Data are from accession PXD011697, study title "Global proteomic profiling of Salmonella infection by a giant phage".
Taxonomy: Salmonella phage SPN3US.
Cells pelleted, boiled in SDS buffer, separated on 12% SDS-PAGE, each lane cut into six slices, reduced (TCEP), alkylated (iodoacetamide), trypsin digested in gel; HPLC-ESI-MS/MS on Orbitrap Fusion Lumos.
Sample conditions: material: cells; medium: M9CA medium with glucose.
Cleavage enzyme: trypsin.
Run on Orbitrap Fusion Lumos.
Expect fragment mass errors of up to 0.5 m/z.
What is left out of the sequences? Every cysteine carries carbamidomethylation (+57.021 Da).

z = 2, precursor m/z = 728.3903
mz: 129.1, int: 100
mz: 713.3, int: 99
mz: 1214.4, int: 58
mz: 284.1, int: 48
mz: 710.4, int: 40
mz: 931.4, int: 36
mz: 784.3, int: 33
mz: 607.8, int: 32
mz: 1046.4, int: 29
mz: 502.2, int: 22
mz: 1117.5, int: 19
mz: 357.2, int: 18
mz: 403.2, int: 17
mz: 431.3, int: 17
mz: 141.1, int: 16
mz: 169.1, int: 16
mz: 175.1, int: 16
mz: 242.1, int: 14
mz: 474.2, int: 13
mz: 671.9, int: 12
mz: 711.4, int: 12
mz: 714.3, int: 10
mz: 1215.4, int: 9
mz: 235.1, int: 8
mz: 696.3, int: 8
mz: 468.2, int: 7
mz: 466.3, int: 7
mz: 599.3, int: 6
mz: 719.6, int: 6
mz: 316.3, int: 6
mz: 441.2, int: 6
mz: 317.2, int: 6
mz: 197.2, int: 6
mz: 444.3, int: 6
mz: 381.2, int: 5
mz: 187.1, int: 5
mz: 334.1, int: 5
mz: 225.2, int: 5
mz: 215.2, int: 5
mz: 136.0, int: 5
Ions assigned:
  175.1 y1
  225.2 b2-NH3
  242.1 b2
  357.2 y6 2+
  466.3 y8 2+
  502.2 y4
  607.8 y11 2+
  671.9 y12 2+
  696.3 y6-NH3
  713.3 y6
  714.3 y6 isotope
  719.6 parent-H2O 2+
  784.3 y7
  931.4 y8
  1046.4 y9
  1117.5 y10
  1214.4 y11
  1215.4 y11 isotope
Best candidate: LKPADFAPNQQAR
Assignment confidence: very high
Mods: none; Elemental formula: C64H102N20O19; Calculated monoisotopic mass: 1454.7630 Da; Precursor mass error: +2.1 ppm; Explained intensity: 55%; Bonds covered: 9 of 12